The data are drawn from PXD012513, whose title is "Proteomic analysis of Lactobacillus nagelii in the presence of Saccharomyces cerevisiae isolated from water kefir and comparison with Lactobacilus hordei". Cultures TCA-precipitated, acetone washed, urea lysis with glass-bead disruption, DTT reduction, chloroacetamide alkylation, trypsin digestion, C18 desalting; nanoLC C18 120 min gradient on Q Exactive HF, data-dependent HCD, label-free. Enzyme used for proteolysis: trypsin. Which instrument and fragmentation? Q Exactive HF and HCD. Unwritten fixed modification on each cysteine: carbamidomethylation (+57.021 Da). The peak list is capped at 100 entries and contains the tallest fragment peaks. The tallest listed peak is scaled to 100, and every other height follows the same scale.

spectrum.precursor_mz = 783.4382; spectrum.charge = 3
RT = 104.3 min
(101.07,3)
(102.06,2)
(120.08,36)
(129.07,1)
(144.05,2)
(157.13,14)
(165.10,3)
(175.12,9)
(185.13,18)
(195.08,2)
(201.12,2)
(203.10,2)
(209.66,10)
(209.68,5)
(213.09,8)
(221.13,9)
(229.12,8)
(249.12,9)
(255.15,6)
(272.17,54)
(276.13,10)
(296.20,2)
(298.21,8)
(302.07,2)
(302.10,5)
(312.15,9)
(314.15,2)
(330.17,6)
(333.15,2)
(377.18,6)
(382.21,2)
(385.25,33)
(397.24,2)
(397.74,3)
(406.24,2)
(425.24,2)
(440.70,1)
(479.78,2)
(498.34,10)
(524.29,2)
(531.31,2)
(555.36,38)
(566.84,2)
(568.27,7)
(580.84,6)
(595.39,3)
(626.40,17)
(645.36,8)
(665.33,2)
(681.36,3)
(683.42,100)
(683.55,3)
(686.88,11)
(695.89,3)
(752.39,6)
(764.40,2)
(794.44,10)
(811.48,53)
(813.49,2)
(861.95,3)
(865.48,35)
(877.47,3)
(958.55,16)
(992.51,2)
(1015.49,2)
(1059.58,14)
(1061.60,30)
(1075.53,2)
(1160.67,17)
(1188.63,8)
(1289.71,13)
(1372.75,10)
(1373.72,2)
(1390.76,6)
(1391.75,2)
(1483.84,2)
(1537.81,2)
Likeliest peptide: ALISETHLPVVETFQGAGIIPR - near certain
Mods: none
Calculated monoisotopic mass: 2347.2900 Da
Precursor error: +1.2 ppm
Matched intensity: 87%
Cleavages seen: 16 of 21
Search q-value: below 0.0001
Source protein: Acetolactate synthase large subunit (BSQ49_01410, A0A3Q8CL59)
Residues: 229-250
Neutral mass: 2347.293 Da
Matched peaks:
175.12,y1
272.17,y2
385.25,y3
498.34,y4
555.36,y5
626.40,y6
683.42,y7
811.48,y8
406.24,y8²⁺
958.55,y9
479.78,y9²⁺
1059.58,y10
1188.63,y11
1483.84,y14
185.13,b2
298.21,b3
752.39,b7
865.48,b8
1061.60,b10
531.31,b10²⁺
1160.67,b11
580.84,b11²⁺
1289.71,b12
645.36,b12²⁺
1390.76,b13
695.89,b13²⁺
861.95,b16²⁺
255.15,y2-NH3
1372.75,b13-H2O
686.88,b13-H2O²⁺
157.13,a2
129.07,int(GA)
201.12,int(IS)
221.13,int(TF-CO)
229.12,int(VE)
249.12,int(TF)
276.13,int(FQ)
296.20,int(PVV)
312.15,int(ISE-H2O)
314.15,int(QGAG)
330.17,int(ISE)
333.15,int(FQG)
377.18,int(TFQ)
425.24,int(PVVE)
101.07,imm(Q)
102.06,imm(E)
120.08,imm(F)